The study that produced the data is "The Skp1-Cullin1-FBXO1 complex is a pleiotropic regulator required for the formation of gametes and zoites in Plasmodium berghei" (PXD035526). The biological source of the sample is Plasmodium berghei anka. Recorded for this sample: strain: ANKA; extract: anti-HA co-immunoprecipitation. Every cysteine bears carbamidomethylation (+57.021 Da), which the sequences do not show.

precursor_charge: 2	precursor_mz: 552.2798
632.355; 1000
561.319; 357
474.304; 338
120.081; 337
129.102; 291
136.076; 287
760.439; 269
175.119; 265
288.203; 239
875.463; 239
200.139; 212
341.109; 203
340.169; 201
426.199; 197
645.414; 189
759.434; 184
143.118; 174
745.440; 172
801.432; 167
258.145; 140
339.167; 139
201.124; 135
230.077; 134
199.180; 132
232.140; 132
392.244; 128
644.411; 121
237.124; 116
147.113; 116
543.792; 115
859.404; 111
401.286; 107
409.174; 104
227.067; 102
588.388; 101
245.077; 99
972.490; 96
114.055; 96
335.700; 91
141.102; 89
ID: EDNIACLIR
Certainty: secure
Molecular formula: C45H78N14O16S
Calculated monoisotopic mass: 1102.5441 Da
Precursor mass error: +0.9 ppm
Explained intensity: 33%
Backbone bonds with an ion: 7 of 8
Observed mass: 1102.545 Da
Order taken from the database: E1-D2
Identified fragments:
175.119 → y_1
227.067 → b_2-H2O
245.077 → b_2
288.203 → y_2
341.109 → b_3-H2O
401.286 → y_3
561.319 → y_4
632.355 → y_5
745.440 → y_6